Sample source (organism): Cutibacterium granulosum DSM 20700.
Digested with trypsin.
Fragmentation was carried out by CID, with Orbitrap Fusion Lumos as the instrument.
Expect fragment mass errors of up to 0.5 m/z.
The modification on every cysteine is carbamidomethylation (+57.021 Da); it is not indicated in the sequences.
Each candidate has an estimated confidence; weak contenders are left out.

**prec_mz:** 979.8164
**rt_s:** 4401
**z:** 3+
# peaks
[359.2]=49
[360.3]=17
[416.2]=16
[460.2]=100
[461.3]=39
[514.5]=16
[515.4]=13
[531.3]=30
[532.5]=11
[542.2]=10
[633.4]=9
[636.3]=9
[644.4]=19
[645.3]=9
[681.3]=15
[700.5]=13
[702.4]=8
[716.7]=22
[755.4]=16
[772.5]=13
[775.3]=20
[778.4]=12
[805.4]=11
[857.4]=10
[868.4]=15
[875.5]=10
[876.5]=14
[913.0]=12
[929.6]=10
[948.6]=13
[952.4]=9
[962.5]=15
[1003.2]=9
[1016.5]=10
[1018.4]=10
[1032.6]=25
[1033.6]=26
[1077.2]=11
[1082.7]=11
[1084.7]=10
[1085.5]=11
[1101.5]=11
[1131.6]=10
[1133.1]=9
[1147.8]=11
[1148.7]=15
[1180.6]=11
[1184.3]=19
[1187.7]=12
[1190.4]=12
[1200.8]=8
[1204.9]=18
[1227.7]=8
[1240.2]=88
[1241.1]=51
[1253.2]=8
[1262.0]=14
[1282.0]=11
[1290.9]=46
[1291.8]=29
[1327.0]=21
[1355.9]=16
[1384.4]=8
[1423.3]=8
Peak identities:
ion	m/z
y(3)	359.2
y(4)	460.2
y(5)	531.3
y(6)	644.4
y(7)	772.5
y(9)	1032.6
y(10)	1131.6
y(21)++	1227.7
b(8)	875.5
b(20)++	1147.8
y(7)-NH3	755.4
y(3) 13C	360.3
y(4) 13C	461.3
y(5) 13C	532.5
y(6) 13C	645.3
Best candidate: AIGELFDEGKLDQDDCVFLQLATPSR
Confidence in the match: very likely, 90%
Elemental formula: C128H201N33O44S
Error: +1.6 ppm
Explained intensity: 32%
Backbone bonds with an ion: 9 of 25
Neutral mass: 2936.427 Da
Residues the ladder does not order: A1-L5, F6-E8, G9-C16, F18-L19, P24-R26